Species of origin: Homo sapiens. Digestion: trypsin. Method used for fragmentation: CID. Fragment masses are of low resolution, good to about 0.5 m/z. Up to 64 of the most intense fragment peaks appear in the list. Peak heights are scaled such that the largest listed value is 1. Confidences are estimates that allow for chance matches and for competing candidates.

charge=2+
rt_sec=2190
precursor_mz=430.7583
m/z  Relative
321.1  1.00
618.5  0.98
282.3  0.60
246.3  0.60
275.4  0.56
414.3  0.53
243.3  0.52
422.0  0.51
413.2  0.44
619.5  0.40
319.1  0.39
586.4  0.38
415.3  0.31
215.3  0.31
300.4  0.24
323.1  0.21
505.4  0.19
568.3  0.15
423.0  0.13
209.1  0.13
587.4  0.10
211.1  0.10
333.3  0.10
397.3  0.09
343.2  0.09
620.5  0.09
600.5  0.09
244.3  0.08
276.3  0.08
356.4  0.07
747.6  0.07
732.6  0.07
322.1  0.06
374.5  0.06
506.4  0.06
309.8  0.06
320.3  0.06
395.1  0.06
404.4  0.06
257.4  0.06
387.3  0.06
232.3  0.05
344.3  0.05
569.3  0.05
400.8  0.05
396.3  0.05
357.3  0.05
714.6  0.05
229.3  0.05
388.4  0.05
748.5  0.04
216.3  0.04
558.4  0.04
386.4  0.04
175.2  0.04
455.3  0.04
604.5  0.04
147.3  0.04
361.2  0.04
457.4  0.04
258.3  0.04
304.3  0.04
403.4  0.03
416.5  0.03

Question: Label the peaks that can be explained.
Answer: 147.3 = y1 | 275.4 = y2 | 404.4 = y3 | 505.4 = y4 | 618.5 = y5 | 747.6 = y6 | 243.3 = b2 | 356.4 = b3 | 457.4 = b4 | 586.4 = b5 | 714.6 = b6 | 386.4 = y3-H2O | 387.3 = y3-NH3 | 600.5 = y5-H2O | 568.3 = b5-H2O | 215.3 = a2 | 558.4 = a5 | 422.0 = precursor-H2O^2 | 506.4 = y4 isotope | 569.3 = b5-H2O isotope | 587.4 = b5 isotope | 619.5 = y5 isotope | 748.5 = y6 isotope

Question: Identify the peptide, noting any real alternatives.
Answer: LELTEKK - 0.99

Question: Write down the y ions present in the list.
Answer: y1, y2, y3, y4, y5 and y6.

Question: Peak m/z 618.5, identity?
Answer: What appears at m/z 618.5 is y5, namely the last 5 residues (LTEKK), charge 1+.

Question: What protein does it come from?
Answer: Isoform 2 of Tropomyosin alpha-4 chain (TPM4, P67936-2), residues 71 to 77.

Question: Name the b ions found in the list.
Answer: b2, b3, b4, b5 and b6.